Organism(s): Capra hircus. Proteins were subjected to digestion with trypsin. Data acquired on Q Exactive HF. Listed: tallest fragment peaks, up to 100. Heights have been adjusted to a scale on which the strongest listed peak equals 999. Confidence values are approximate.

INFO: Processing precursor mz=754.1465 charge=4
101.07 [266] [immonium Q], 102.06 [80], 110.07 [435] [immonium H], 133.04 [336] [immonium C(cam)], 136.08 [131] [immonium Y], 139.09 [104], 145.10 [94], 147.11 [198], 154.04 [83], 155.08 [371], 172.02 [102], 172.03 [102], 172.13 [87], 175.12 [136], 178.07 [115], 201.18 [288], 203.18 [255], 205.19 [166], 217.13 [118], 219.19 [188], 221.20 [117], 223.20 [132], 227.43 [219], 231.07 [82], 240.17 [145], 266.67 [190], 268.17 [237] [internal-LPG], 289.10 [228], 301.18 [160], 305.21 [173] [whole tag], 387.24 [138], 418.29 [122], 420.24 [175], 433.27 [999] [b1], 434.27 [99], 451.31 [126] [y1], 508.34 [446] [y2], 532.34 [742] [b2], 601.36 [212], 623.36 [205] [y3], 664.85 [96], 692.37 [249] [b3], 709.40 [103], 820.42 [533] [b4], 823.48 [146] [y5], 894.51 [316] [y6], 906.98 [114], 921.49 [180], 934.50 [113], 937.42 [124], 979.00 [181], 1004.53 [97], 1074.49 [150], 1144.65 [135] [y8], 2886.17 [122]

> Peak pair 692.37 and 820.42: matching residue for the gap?
The observed gap, 128.05, agrees with the residue mass of glutamine (Q), 128.06.

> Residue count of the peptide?
Residues: 21.

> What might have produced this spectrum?
(+304.21)-QVC(+57.02)QLPGLFC(+57.02)YAQHIASIDGK(+304.21) (confidence 0.99)

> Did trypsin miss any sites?
No site was missed.

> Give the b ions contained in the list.
b1, b2, b3 and b4.

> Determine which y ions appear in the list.
y1, y2, y3, y5, y6 and y8.